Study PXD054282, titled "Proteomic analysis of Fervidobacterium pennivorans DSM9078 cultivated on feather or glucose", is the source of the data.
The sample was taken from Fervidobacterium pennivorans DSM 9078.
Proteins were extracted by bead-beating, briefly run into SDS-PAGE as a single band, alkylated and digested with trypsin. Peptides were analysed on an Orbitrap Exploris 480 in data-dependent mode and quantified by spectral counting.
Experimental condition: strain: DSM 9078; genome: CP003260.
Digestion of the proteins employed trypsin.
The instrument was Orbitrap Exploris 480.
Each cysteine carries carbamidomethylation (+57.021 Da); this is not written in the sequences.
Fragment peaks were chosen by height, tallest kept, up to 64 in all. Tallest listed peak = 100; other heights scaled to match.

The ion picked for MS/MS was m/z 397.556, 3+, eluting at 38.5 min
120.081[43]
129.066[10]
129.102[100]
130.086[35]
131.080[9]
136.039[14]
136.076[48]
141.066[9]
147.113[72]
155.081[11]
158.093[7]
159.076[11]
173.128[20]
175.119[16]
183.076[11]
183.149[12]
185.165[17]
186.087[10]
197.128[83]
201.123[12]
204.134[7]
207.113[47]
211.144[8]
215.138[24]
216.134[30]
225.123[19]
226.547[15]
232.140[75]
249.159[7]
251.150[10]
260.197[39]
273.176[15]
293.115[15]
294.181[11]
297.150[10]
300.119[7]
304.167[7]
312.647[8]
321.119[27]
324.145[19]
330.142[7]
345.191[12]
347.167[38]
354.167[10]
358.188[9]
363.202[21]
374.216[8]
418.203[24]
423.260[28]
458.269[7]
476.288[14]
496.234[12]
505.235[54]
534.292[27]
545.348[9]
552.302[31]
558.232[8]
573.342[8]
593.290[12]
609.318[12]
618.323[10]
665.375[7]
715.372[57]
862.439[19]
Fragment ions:
  120.08 F immonium
  158.09 y1-NH3+
  173.13 a2+
  175.12 y1+
  201.12 b2+
  232.14 y2+
  330.14 y3-NH3+
  345.19 internal SKF-H2O
  347.17 y3+
  358.19 y7++
  363.20 internal SKF
  418.20 y4+
  476.29 b4+
  505.24 y5+
  573.34 b5+
  618.32 y6+
  715.37 y7+
  862.44 y8+
Candidates:
  ISKFPLSAN[+0.9840]GR (99%)
PTMs: deamidation on N9
Share of listed intensity explained: 32%
Cleavages seen: 9 of 10
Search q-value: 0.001
Species: Fervidobacterium pennivorans
Stretches of unproven order: I1-S2